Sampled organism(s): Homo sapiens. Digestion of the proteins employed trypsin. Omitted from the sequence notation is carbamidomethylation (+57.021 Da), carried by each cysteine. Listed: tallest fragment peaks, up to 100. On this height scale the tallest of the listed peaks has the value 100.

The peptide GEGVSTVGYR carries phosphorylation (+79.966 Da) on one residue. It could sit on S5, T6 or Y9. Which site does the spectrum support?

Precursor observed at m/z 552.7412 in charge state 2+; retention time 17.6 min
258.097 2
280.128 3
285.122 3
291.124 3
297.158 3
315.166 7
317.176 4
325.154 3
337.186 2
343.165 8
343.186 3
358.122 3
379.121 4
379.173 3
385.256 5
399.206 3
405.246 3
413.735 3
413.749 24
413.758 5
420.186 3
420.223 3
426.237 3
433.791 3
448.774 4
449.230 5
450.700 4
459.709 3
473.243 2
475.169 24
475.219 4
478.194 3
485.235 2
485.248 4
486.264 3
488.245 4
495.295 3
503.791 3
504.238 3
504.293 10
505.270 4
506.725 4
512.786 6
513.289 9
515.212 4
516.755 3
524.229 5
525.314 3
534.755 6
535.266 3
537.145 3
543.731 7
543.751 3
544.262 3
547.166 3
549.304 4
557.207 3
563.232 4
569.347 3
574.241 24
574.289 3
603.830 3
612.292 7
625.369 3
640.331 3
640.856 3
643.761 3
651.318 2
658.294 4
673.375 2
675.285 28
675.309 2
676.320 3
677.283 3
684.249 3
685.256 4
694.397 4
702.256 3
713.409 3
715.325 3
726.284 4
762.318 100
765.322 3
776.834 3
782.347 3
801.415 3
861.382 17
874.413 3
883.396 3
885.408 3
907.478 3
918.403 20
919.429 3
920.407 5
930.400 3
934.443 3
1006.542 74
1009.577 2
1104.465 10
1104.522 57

Y9 carries the modification: GEGVSTVGY[Phospho]R. Modification at Y9 explains y3 at 475.169 and y4 at 574.241; modification at T6 does not. ion(s): y3 at 475.169, y4 at 574.241 and y5 at 675.285 | fits: Y9 | does not fit: S5.

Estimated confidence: firm
Annotation: y3 at 475.169, y4 at 574.241, y5 at 675.285, y6 at 762.318, y7 at 861.382, y8 at 918.403, y8 2+ at 459.709, y9 2+ at 524.229, b4 at 343.165, y4-NH3 at 557.207, y8-H2O 2+ at 450.700, b4-H2O at 325.154, b7-H2O at 612.292, a4 at 315.166, prec-H2O 2+ at 543.731, prec at 1104.465